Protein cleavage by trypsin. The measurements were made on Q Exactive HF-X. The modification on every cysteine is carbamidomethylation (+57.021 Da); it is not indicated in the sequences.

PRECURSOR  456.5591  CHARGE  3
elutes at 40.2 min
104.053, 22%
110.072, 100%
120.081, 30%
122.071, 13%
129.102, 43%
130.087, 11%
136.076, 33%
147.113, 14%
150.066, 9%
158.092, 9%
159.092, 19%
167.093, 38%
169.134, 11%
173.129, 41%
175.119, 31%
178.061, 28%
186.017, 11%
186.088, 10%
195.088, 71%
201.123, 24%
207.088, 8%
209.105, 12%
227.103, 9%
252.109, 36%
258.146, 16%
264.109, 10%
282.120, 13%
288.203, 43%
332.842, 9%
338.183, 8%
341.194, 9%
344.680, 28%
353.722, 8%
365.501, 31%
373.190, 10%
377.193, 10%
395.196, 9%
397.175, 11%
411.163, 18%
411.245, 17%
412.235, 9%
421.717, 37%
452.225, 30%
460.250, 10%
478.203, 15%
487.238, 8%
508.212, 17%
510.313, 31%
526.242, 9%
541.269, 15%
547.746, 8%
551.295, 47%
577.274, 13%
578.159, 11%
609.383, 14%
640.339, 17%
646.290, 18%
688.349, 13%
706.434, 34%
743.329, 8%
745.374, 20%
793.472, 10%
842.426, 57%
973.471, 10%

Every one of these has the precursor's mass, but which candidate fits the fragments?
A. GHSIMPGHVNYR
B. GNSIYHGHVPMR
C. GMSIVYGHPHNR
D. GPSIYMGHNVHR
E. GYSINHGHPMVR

A, i.e. GHSIMPGHVNYR. Match counts for b and y ions: 15 for A, 1 for B, 1 for C, 2 for D and 2 for E.

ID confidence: 0.99
Assigned peaks:
* 175.119 = y1
* 338.183 = y2
* 452.225 = y3
* 551.295 = y4
* 688.349 = y5
* 344.680 = y5²⁺
* 745.374 = y6
* 373.190 = y6²⁺
* 842.426 = y7
* 421.717 = y7²⁺
* 973.471 = y8
* 487.238 = y8²⁺
* 195.088 = b2
* 282.120 = b3
* 526.242 = b5
* 158.092 = y1-NH3
* 264.109 = b3-H2O
* 377.193 = b4-H2O
* 167.093 = a2
* 173.129 = int SI-CO
* 201.123 = int SI
* 104.053 = imm M
* 110.072 = imm H
* 136.076 = imm Y